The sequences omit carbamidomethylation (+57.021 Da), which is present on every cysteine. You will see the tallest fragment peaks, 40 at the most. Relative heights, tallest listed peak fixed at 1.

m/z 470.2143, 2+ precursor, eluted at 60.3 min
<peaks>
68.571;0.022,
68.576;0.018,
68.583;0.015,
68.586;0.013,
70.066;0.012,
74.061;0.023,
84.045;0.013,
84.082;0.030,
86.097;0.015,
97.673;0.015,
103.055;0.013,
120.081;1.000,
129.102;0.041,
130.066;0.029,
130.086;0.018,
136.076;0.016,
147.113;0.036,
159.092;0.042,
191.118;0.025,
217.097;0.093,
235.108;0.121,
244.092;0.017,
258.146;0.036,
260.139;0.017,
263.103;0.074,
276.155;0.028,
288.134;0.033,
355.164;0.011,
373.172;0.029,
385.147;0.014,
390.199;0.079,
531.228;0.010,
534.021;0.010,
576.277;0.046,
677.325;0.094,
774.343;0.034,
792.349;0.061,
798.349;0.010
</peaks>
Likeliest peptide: FDTWNEK, high, 99%
Modifications: none; Chemical formula: C43H58N10O14; Calculated monoisotopic mass: 938.4134 Da; Bonds covered: 6 of 6; Source protein: Uncharacterized protein (LtaPh_1500700, A0A640KBX9); Organism: Leishmania tarentolae
Peaks accounted for:
<peaks>
68.571;0.022 [?],
68.576;0.018 [?],
68.583;0.015 [?],
68.586;0.013 [?],
70.066;0.012 [?],
74.061;0.023 [T immonium],
84.045;0.013 [E-18 immonium],
84.082;0.030 [K-17 immonium],
86.097;0.015 [?],
97.673;0.015 [?],
103.055;0.013 [?],
120.081;1.000 [F immonium],
129.102;0.041 [y1-18],
130.066;0.029 [?],
130.086;0.018 [y1-17],
136.076;0.016 [?],
147.113;0.036 [y1],
159.092;0.042 [W immonium],
191.118;0.025 [?],
217.097;0.093 [?],
235.108;0.121 [a2],
244.092;0.017 [int NE],
258.146;0.036 [y2-18],
260.139;0.017 [int TW-28],
263.103;0.074 [b2],
276.155;0.028 [y2],
288.134;0.033 [int TW],
355.164;0.011 [?],
373.172;0.029 [y3-17],
385.147;0.014 [?],
390.199;0.079 [y3],
531.228;0.010 [?],
534.021;0.010 [?],
576.277;0.046 [y4],
677.325;0.094 [y5],
774.343;0.034 [y6-18],
792.349;0.061 [y6],
798.349;0.010 [?]
</peaks>

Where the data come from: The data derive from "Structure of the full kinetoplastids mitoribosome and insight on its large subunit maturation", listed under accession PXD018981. Species in the dataset: Leishmania tarentolae and Trypanosoma cruzi cruzi. The protease used was trypsin. Recorded on Q Exactive.